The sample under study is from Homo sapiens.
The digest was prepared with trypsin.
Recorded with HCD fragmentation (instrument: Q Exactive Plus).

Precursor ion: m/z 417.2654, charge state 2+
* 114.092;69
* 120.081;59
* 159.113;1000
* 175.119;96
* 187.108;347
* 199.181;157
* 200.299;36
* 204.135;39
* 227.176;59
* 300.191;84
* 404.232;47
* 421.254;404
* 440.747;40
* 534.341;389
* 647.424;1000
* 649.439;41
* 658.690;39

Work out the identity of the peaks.
mz,ion
175.119,y1
421.254,y3
534.341,y4
647.424,y5
187.108,b2
300.191,b3
404.232,y3-17
159.113,a2
199.181,internal-LL-28
227.176,internal-LL
120.081,immonium F

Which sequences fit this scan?
1) VSLLVFR, 95%

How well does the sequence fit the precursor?
With a calculated m/z of 417.2658, the error comes to -1.0 ppm.

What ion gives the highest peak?
The peak at m/z 159.113 is the ion a2, which here means the first 2 residues (VS), charge 1+, minus CO.

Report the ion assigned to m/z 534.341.
m/z 534.341 is assigned as y4, that is, the last 4 residues (LVFR), charge 1+.